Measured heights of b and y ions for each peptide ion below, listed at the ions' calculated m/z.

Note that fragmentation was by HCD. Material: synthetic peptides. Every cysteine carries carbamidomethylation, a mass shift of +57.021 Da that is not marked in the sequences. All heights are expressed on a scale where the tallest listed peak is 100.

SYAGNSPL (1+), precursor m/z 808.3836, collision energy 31
229.15	100	y2
251.10	27	b2
316.19	24	y3
322.14	11	b3
379.16	7	b4
493.20	7	b5
558.29	4	y6
580.24	24	b6

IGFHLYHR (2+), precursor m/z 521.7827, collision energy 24
171.11	5	b2
175.12	37	y1
312.18	17	y2
318.18	3	b3
363.20	80	y5²⁺
436.73	59	y6²⁺
455.24	28	b4
465.24	100	y7²⁺
475.24	48	y3
568.32	28	b5
588.33	55	y4
725.38	30	y5
731.39	13	b6
868.45	18	b7
872.45	6	y6
929.47	8	y7

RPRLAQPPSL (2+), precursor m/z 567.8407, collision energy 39
132.10	16	y1
219.13	7	y2
254.16	6	b2
297.70	9	b5²⁺
316.19	37	y3
361.72	29	b6²⁺
410.25	40	b7²⁺
413.24	100	y4
458.78	9	b8²⁺
502.29	15	b9²⁺
594.38	14	b5
722.44	22	b6
978.57	21	y9

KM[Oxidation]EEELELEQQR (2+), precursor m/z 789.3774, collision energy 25
175.12	11	y1
276.14	33	b2
405.18	11	b3
431.24	44	y3
534.22	22	b4
560.28	44	y4
663.27	22	b5
673.36	56	y5
725.33	67	y11²⁺
776.35	22	b6
802.41	67	y6
905.39	22	b7
915.49	56	y7
1018.48	11	b8
1044.53	56	y8
1147.52	33	b9
1173.57	44	y9
1302.62	100	y10
1449.65	56	y11

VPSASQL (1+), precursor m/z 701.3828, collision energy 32
197.13	43	b2
260.16	20	y2
284.16	33	b3
347.19	11	y3
355.20	52	b4
418.23	5	y4
442.23	40	b5
570.29	43	b6
602.31	100	y6

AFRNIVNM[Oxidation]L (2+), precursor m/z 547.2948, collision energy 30
132.10	13	y1
219.11	3	b2
279.14	43	y2
301.67	4	b5²⁺
351.21	6	b6²⁺
375.21	11	b3
393.18	33	y3
408.23	32	b7²⁺
481.75	41	b8²⁺
489.26	14	b4
602.34	44	b5
701.41	100	b6
815.45	76	b7
875.48	4	y7
962.49	15	b8

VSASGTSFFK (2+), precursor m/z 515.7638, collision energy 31
147.11	6	y1
187.11	43	b2
258.14	2	b3
294.18	12	y2
345.18	3	b4
422.71	1	y8²⁺
441.25	8	y3
528.28	8	y4
629.33	8	y5
686.35	34	y6
773.38	64	y7
844.42	98	y8
931.45	100	y9

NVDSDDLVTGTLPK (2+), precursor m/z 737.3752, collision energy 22
214.12	45	b2
244.17	20	y2
329.15	10	b3
357.25	7	y3
416.18	4	b4
458.30	2	y4
515.32	11	y5
531.20	3	b5
616.37	27	y6
630.82	2	y12²⁺
646.23	3	b6
680.35	4	y13²⁺
715.43	16	y7
759.32	7	b7
828.52	7	y8
858.38	8	b8
943.55	9	y9
959.43	3	b9
1058.57	10	y10
1117.50	3	b11
1145.60	23	y11
1230.58	3	b12
1260.63	100	y12

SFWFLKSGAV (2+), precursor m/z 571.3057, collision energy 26
118.09	11	y1
189.12	4	y2
235.11	33	b2
333.18	3	y4
421.19	30	b3
454.26	32	y8²⁺
461.27	33	y5
527.79	2	y9²⁺
568.26	10	b4
574.36	65	y6
681.34	4	b5
721.42	100	y7
896.47	1	b7
907.50	86	y8
953.49	4	b8
1024.53	10	b9

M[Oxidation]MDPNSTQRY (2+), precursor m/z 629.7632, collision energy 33
279.08	25	b2
338.18	4	y2
394.11	23	b3
433.21	9	y7²⁺
466.24	4	y3
567.29	6	y4
654.32	9	y5
768.36	8	y6
865.42	100	y7
980.44	18	y8
1111.48	4	y9

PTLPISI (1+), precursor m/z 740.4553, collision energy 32
199.11	14	b2
219.13	14	y2
312.19	17	b3
332.22	5	y3
409.24	15	b4
429.27	100	y4
522.33	9	b5
542.35	15	y5
609.36	6	b6

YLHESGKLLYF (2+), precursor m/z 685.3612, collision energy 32
166.09	61	y1
277.15	27	b2
329.15	87	y2
408.21	19	b7²⁺
414.21	77	b3
442.23	12	y3
464.75	42	b8²⁺
521.29	25	b9²⁺
543.26	35	b4
547.29	100	y9²⁺
602.82	15	b10²⁺
603.83	11	y10²⁺
630.29	15	b5
687.31	17	b6
815.40	41	b7
827.47	22	y7
928.49	50	b8
956.51	19	y8
1041.57	43	b9
1093.57	22	y9
1204.64	7	b10